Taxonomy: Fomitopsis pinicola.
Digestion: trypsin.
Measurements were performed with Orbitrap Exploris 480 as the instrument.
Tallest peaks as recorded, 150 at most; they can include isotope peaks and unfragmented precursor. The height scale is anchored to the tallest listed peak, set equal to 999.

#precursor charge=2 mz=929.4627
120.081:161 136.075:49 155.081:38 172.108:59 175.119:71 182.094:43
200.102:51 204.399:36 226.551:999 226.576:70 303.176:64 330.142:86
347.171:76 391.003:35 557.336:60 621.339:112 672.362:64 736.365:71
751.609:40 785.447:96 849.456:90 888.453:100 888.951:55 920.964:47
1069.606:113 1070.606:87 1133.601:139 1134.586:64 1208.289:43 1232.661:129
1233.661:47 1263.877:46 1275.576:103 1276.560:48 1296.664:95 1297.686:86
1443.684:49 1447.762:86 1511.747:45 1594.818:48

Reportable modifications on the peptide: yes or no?
Yes. What should be reported: oxidation on M15.

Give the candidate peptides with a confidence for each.
QAFSQYGNILDSIVM[Oxidation]R 99%

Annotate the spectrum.
Imm-F	120.081
y10	1133.601
y11-CH4SO	1232.661
y10-CH4SO	1069.606
y5	621.339
y7-CH4SO	785.447
y11	1296.664
y7	849.456
y10-CH4SO iso1	1070.606
y13-CH4SO	1447.762
b3-NH3	330.142
b3	347.171
y6	736.365
y1	175.119
a2	172.108
b2	200.102
Imm-Y	136.075
y14-CH4SO	1594.818
y11-CH4SO iso1	1233.661
y13	1511.747
b2-H2O	182.094

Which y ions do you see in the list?
y1, y5, y6, y7, y10, y11 and y13.

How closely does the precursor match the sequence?
Computed m/z 929.4618, giving +0.9 ppm error.